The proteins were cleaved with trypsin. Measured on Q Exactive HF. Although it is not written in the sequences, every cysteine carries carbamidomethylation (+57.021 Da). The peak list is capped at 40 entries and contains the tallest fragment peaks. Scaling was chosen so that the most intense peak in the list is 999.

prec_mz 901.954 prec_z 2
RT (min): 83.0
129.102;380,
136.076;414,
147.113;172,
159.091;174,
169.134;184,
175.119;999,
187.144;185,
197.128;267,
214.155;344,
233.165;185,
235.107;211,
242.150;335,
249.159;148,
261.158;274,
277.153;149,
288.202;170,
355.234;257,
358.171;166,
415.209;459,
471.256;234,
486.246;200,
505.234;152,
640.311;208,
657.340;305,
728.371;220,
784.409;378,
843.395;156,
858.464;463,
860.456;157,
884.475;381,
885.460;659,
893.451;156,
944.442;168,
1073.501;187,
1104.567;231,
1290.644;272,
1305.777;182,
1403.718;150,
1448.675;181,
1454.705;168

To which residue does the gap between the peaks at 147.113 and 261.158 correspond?
Gap of 114.045 observed, consistent with residue mass 114.043 for asparagine (N).

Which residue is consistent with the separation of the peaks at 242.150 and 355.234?
They sit 113.084 apart, and that matches leucine or isoleucine (L/I) (residue mass 113.084).

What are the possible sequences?
QLIFDLETSYNAFNK
Est. probability: 99%

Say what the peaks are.
129.102 y1-H2O
136.076 Imm-Y
147.113 y1
214.155 a2
242.150 b2
261.158 y2
355.234 b3
843.395 y7
893.451 precursor-NH3++
944.442 y8
1073.501 y9
1448.675 y12

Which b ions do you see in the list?
b2 and b3.